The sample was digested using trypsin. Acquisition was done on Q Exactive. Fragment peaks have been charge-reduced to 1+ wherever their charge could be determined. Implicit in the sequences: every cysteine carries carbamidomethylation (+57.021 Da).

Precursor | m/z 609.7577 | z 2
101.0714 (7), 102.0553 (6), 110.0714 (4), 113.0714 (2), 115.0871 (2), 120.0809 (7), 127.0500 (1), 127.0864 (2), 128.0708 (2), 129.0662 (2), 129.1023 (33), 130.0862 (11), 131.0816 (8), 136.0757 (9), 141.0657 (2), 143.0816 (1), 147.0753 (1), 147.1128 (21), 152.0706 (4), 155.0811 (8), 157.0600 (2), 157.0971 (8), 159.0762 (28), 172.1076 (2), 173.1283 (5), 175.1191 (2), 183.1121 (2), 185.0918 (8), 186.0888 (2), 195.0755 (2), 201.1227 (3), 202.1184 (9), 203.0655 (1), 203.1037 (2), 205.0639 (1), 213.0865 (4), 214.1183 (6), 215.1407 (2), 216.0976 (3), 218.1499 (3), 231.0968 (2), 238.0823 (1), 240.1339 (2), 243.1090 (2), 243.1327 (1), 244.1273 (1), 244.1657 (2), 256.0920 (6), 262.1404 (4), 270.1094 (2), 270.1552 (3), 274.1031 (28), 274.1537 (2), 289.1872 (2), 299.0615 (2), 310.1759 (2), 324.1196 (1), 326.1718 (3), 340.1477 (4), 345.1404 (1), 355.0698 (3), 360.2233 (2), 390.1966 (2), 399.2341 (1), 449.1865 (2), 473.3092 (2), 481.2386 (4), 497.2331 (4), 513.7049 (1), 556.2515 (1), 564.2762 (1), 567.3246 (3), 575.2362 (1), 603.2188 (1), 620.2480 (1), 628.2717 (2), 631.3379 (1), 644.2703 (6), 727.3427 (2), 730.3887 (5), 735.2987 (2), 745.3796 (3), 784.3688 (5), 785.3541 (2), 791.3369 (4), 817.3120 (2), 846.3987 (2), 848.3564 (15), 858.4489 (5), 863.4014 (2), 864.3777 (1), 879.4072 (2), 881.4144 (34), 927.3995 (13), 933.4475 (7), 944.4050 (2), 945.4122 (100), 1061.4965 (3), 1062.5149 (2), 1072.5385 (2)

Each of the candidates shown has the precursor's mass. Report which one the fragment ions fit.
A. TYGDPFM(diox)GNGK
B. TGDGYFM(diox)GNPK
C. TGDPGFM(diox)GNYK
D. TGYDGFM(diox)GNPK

The answer is C, TGDPGFM(diox)GNYK. Totals of matched b and y ions: 2 for A, 5 for B, 9 for C and 4 for D.

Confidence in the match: 0.90
Annotation: 120.0809 -> F immonium; 127.0864 -> int PG-CO; 129.1023 -> y_1-H2O+; 130.0862 -> y_1-NH3+; 131.0816 -> a_2+; 136.0757 -> Y immonium; 141.0657 -> b_2-H2O+; 147.1128 -> y_1+; 155.0811 -> int PG; 159.0762 -> b_2+; 185.0918 -> int DP-CO; 213.0865 -> int DP; 256.0920 -> b_3-H2O+; 270.1094 -> int GDP; 274.1031 -> b_3+; 310.1759 -> y_2+; 481.2386 -> y_4+; 644.2703 -> y_5+; 791.3369 -> y_6+; 848.3564 -> y_7+; 945.4122 -> y_8+